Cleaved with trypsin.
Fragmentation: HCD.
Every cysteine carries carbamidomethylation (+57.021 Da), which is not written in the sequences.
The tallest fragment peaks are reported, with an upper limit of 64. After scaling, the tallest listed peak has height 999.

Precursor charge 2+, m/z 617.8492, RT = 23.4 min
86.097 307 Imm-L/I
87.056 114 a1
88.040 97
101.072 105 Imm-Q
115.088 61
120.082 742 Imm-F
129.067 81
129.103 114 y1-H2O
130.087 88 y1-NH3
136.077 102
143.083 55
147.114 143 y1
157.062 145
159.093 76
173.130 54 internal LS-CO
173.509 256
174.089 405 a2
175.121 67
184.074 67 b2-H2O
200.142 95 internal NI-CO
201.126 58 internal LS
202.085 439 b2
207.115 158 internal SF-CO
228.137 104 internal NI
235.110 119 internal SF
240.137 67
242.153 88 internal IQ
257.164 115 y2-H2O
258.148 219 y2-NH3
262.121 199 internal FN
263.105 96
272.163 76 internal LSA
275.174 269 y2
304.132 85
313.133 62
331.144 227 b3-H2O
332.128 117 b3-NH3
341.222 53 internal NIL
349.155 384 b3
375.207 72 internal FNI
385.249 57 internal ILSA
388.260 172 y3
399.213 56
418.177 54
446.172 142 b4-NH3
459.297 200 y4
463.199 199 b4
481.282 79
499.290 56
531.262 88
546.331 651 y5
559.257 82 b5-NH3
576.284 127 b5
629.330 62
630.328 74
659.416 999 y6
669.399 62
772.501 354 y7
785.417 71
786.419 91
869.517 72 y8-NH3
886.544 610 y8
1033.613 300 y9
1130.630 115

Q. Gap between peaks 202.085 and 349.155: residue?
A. Peak-to-peak difference 147.070; matches phenylalanine (F), residue mass 147.068.

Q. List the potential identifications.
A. NSFNILSAIQK (0.99)